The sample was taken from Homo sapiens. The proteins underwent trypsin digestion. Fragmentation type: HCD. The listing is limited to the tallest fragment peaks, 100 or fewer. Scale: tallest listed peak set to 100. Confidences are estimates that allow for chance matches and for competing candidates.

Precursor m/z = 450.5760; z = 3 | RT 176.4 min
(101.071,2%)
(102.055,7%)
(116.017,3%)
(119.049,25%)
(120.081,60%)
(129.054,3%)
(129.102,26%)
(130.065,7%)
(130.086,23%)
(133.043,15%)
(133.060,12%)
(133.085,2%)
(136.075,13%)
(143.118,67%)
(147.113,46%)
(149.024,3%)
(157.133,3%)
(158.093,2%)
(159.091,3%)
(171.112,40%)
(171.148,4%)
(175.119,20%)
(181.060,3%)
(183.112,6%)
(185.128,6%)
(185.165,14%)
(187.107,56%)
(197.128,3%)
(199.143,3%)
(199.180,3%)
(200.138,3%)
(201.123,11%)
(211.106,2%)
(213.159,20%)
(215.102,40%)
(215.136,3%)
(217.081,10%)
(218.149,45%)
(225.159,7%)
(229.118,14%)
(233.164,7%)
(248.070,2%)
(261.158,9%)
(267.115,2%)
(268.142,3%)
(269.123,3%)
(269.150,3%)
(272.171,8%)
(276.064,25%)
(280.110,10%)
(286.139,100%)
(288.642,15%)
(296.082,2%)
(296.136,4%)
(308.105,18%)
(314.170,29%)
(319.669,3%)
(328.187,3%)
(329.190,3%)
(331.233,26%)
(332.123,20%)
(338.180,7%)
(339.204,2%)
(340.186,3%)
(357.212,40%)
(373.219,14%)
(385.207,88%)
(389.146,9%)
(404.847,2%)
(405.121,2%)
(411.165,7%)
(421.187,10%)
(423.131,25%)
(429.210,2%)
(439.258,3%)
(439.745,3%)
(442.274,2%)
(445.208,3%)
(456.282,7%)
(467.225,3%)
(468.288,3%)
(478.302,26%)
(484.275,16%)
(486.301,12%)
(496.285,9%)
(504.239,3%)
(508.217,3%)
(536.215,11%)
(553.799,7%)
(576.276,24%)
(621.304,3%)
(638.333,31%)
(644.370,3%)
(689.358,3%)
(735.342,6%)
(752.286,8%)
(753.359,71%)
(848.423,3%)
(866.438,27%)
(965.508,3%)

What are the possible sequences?
  AVDVVLDC(cam)FLAK (99%)

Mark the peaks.
120.08	immonium F
129.10	y1-H2O
130.09	y1-NH3
133.04	immonium C(cam)
143.12	a2
147.11	y1
157.13	int LA-CO
171.11	b2
171.15	int VV-CO
185.13	int LA
185.17	int VL-CO
187.11	int VD-CO
199.14	int VV
200.14	y2-H2O
201.12	y2-NH3
213.16	int VL
215.10	int VD
218.15	y2
229.12	int LD
233.16	int FL-CO
248.07	int DC(cam)-CO
261.16	int FL
276.06	int DC(cam)
280.11	int C(cam)F-CO
286.14	b3
308.11	int C(cam)F
314.17	int VDV
319.67	y5^2
328.19	int VLD
331.23	y3
357.21	a4
385.21	b4
389.15	int LDC(cam)
421.19	int C(cam)FL
423.13	int DC(cam)F
456.28	a5
478.30	y4
484.28	b5
536.22	int LDC(cam)F
621.30	y5-NH3
638.33	y5
735.34	y6-H2O
753.36	y6
848.42	y7-H2O
866.44	y7
965.51	y8

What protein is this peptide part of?
Tapasin-related protein (TAPBPL, Q9BX59), residues 32 to 43.